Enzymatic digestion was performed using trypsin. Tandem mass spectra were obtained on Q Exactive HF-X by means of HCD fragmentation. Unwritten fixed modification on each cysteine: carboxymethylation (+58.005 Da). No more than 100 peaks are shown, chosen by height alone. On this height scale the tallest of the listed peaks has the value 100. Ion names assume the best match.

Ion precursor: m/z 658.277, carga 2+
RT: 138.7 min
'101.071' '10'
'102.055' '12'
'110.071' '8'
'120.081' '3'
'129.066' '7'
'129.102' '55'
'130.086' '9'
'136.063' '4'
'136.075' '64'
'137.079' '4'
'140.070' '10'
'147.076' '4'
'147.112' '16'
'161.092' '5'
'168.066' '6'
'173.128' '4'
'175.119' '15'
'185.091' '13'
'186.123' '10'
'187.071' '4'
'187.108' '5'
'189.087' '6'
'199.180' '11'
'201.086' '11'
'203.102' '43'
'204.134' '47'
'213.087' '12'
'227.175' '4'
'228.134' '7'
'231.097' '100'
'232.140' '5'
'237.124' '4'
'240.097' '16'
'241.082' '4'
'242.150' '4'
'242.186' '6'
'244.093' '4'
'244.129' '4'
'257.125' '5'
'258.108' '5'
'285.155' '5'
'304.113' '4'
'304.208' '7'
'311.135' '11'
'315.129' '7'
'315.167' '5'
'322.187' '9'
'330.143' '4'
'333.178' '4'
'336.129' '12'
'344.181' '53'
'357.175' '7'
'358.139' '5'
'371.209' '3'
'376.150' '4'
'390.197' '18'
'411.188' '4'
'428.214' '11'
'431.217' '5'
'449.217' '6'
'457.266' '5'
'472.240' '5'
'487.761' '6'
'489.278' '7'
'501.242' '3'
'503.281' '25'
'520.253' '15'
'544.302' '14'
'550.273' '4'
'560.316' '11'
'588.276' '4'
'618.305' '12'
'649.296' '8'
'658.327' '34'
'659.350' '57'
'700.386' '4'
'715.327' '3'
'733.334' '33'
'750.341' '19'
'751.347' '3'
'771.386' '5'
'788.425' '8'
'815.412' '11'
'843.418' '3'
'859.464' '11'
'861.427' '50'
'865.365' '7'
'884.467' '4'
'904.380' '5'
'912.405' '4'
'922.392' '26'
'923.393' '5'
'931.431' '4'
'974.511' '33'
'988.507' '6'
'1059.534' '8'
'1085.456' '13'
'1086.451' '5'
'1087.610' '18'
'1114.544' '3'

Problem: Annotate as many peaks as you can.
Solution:
mz,ion
175.12,y1
336.13,y2
449.22,y3
520.25,y4
649.30,y5
750.34,y6
865.37,y7
922.39,y8
1085.46,y9
231.10,b2
904.38,y8-18
213.09,b2-18
376.15,b3-18
102.06,a1
203.10,a2
136.08,imm Y
137.08,imm Y isotope
751.35,y6 isotope
923.39,y8 isotope
1086.45,y9 isotope

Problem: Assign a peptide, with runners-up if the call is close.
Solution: {"ETYGDTEAICR": "99%"}

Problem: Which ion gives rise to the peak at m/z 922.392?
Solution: At m/z 922.392 the ion is y8, which denotes the last 8 residues (GDTEAICR), charge 1+.

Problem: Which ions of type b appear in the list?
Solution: b2.

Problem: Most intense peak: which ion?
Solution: m/z 231.097, ion b2, the first 2 residues (ET), charge 1+.

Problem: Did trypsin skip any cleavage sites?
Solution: No missed cleavages.